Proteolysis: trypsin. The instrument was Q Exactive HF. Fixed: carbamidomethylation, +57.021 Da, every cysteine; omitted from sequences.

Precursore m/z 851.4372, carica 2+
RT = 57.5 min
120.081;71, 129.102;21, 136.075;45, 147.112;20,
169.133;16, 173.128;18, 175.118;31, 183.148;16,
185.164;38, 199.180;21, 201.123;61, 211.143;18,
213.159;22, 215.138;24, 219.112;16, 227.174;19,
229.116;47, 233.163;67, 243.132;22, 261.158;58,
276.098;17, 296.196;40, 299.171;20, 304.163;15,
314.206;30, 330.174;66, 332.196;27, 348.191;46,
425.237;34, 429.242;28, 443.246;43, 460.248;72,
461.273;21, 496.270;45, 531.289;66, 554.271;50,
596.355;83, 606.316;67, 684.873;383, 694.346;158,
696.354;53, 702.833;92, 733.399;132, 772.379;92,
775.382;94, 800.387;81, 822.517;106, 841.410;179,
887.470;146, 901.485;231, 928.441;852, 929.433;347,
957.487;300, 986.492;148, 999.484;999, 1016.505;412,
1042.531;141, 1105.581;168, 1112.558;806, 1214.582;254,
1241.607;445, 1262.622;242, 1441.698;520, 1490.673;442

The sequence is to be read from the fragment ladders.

The precursor appears at m/z 851.4372 with charge 2+; its neutral mass is 1700.860 Da.

y series, read from the C-terminus, beginning at water plus a proton (19.018):
y1 175.118: +156.100 = R
y2 304.163: +129.045 = E
y(n) 460.248: +156.085 = a gap, perhaps R, or G + V
y(n) 531.289: +71.041 = A
y(n) 694.346: +163.057 = Y
y(n) 841.410: +147.064 = F
y(n) 928.441: +87.031 = S
y(n) 999.484: +71.043 = A
y(n) 1112.558: +113.074 = L/I
y(n) 1241.607: +129.049 = E
What is left from the last y ion to MH+: 460.26 = a stretch that the mass alone does not identify

b series read N-terminus first; origin at a proton (1.007):
b2 261.158: +260.151 = a gap, perhaps F + L/I
b3 348.191: +87.033 = S
b4 461.273: +113.082 = L/I

The steps fix <gap 260.151>SLELASFYA<gap 156.085>ER, where a mass stands for residues that they leave open. Each L may be isoleucine.

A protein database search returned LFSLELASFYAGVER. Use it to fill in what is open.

260.151: LF, 260.152 by calculation
156.085: GV, 156.090 by calculation
Whole peptide: calculated 1700.877 Da, measured 1700.860.

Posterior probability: 90%
Ion assignments: 999.484 y9; 928.441 y8; 1112.558 y10; 1241.607 y11; 841.410 y7; 694.346 y6; 460.248 y4; 120.081 Imm-F; 233.163 a2; 330.174 b3-H2O; 531.289 y5; 201.123 int. SL; 261.158 b2; 229.116 int. VE; 348.191 b3; 136.075 Imm-Y; 443.246 int. SLEL; 175.118 y1; 215.138 int. LE-CO; 243.132 int. LE; 461.273 b4; 173.128 int. SL-CO; 304.163 y2